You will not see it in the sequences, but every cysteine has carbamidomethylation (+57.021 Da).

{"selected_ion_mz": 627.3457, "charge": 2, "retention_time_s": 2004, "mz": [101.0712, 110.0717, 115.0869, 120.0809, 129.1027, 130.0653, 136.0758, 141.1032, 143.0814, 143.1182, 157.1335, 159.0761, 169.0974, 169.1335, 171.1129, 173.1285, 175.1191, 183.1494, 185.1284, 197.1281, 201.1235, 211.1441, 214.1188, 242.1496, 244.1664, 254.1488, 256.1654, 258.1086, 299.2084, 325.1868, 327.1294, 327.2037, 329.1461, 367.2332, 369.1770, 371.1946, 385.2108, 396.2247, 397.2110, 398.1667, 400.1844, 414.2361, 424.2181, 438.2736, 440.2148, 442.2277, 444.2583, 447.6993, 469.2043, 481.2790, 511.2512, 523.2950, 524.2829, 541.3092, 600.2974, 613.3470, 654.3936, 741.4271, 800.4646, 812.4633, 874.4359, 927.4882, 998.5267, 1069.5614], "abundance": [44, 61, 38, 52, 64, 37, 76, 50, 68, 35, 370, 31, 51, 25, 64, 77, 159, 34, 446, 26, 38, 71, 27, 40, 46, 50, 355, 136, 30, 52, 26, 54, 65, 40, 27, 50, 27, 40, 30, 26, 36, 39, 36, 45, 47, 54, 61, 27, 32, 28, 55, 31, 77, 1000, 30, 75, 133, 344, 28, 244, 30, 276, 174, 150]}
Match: ALAADASLPPATR [99%]
Modified residues: none; Elemental formula: C54H92N16O18; Calculated monoisotopic mass: 1252.6776 Da; Precursor mass error: -0.6 ppm; Intensity explained: 78%; Backbone bonds with an ion: 9 of 12; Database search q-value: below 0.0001; From protein: TIGR03089 family protein (FRAAL1224, Q0RRD5); Residues: 126-138; Precursor neutral mass: 1252.677 Da
Identified fragments: 115.0869 (int(AA-CO)) | 141.1032 (int(PA-CO)) | 143.0814 (int(AA)) | 157.1335 (a2) | 159.0761 (int(AS)) | 169.0974 (int(PA)) | 173.1285 (int(SL-CO)) | 175.1191 (y1) | 183.1494 (int(LP-CO)) | 185.1284 (b2) | 201.1235 (int(SL)) | 211.1441 (int(LP)) | 256.1654 (b3) | 258.1086 (int(AAD)) | 299.2084 (a4) | 327.2037 (b4) | 329.1461 (int(AADA)) | 371.1946 (int(LAAD)) | 414.2361 (a5) | 424.2181 (b5-H2O) | 442.2277 (b5) | 444.2583 (y4) | 523.2950 (y5-H2O) | 524.2829 (y5-NH3) | 541.3092 (y5) | 600.2974 (b7) | 654.3936 (y6) | 741.4271 (y7) | 812.4633 (y8) | 927.4882 (y9) | 998.5267 (y10) | 1069.5614 (y11)

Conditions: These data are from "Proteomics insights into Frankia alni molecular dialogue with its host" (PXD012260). Organism: Frankia alni ACN14a. Sample conditions: strain: ACN14a. Protein digestion was performed with trypsin. These spectra were measured on Q Exactive.